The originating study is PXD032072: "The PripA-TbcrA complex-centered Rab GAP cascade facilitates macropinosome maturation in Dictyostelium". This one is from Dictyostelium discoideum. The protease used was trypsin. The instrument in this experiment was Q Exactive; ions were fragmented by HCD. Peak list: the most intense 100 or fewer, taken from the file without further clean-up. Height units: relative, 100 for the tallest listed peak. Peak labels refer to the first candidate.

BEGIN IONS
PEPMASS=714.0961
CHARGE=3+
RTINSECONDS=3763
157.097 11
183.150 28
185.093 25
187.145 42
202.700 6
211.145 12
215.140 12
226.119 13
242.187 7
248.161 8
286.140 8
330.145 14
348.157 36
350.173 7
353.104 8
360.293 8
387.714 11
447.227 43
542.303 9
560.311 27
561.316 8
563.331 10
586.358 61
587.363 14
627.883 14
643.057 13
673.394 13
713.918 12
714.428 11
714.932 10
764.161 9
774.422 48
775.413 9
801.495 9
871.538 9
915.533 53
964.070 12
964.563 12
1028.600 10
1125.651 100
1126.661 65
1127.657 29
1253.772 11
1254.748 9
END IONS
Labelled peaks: y2 +TK at 248.161; y5 +PQL at 586.358; y9 at 1028.600; y10 +P at 1125.651; y10^2 at 563.331; y15^2 at 871.538; b2 +IT at 215.140; a2 at 187.145; int. TPS at 286.140; int. PSY-H2O at 330.145; int. PSY at 348.157; int. SYV at 350.173; int. PSYV at 447.227; int. PSYVL at 560.311; int. PSYVLL at 673.394; int. PSYVL+i at 561.316; y5+i at 587.363; y10+i at 1126.661; y10+2i at 1127.657
Leading candidate: ITPSYVLLKPIDLTPQLTK
Confidence in the match: highly likely
Mods: none; Monoisotopic mass: 2139.2555 Da; Precursor mass error: +5.1 ppm; Matched intensity: 58%; Cleavages seen: 6 of 18; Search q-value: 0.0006; Residues whose order the peaks leave open: I1-T2, P3-S4, Y5-K9, I11-T14, P15-L17, T18-K19